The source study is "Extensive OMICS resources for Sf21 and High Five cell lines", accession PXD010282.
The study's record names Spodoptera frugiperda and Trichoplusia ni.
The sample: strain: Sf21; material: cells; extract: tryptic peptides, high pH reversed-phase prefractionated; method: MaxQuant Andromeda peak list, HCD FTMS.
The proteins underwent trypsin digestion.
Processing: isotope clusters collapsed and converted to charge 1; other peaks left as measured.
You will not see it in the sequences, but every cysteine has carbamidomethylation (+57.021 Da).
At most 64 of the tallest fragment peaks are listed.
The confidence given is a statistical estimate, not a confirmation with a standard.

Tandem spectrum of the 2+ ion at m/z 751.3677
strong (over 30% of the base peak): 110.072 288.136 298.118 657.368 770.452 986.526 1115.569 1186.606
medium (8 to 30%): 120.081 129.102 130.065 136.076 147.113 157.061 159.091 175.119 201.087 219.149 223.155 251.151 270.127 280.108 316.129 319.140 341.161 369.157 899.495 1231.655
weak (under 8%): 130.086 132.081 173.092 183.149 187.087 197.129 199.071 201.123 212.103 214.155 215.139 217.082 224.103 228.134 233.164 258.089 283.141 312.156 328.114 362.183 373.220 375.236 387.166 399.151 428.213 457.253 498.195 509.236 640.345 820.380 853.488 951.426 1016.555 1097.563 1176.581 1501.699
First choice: EWAESELPNASIR
Conf.: 0.99
Elemental formula: C65H100N18O23 | Monoisotopic mass: 1500.7209 Da | Matched intensity: 55% | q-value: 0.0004 | Observed mass: 1500.721 Da | Residues the ladder does not order: E1-W2, P8-A10, S11-I12
What each peak is:
y1 175.12
y3 375.24
y6 657.37
y7 770.45
y8 899.50
y9 986.53
y10 1115.57
y11 1186.61
b2 316.13
b3 387.17
y6-NH3 640.35
y10-H2O 1097.56
b2-H2O 298.12
b3-H2O 369.16
b4-H2O 498.20
a2 288.14
internal AE-CO 173.09
internal ES-H2O 199.07
internal AE 201.09
internal SI 201.12
internal PN 212.10
internal ES 217.08
internal PNA 283.14
Imm-W 159.09